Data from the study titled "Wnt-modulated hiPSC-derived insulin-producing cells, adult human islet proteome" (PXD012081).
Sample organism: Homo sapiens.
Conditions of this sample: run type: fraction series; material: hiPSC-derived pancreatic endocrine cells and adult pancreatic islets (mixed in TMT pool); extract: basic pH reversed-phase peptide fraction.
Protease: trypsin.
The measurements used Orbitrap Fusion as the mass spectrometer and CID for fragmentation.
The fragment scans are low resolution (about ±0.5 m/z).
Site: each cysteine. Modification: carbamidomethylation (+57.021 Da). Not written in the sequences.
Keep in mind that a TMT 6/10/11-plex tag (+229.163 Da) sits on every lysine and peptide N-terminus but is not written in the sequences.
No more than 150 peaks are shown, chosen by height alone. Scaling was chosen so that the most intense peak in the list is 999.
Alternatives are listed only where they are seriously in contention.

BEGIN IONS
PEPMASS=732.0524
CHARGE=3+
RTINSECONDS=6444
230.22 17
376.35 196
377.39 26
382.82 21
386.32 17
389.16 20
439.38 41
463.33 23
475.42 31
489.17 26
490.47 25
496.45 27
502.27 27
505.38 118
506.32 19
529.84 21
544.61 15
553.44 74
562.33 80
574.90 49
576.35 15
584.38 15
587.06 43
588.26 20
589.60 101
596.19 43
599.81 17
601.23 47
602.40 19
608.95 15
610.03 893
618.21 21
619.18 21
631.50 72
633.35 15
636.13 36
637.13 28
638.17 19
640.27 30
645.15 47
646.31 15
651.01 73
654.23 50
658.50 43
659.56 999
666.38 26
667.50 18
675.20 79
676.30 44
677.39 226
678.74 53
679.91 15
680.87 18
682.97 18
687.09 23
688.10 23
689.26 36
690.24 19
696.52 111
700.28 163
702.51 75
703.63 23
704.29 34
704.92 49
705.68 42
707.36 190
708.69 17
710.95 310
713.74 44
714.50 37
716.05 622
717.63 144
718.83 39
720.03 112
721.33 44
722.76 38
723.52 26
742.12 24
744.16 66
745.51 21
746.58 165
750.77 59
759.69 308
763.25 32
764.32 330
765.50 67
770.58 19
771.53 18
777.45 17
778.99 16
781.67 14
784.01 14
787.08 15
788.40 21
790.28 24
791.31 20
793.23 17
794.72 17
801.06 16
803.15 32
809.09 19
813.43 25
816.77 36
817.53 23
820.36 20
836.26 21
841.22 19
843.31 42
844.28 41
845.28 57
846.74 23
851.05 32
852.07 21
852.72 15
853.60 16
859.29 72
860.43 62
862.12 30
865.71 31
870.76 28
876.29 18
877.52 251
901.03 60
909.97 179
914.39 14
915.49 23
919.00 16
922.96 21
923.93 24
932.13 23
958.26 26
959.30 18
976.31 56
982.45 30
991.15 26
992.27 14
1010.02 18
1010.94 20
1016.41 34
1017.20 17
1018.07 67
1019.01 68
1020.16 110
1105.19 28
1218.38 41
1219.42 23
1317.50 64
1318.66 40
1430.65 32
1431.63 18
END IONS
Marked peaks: 376.35 -> y1, 505.38 -> y2, 562.33 -> y3, 677.39 -> y4, 764.32 -> y5, 877.52 -> y6, 610.03 -> b9(2+), 659.56 -> b10(2+), 716.05 -> b11(2+), 759.69 -> b12(2+), 909.97 -> b15(2+), 707.36 -> b11-H2O(2+) or b11-NH3(2+), 377.39 -> y1 13C, 506.32 -> y2 13C, 765.50 -> y5 13C
Likeliest peptide: SGTNCLENLVISN(deam)GEK
Certainty: probable
Alternatives: none found
Calculated mass: 2193.1353 Da
Error: +0.0 ppm
Backbone bonds with an ion: 7 of 15
Taxon: Homo sapiens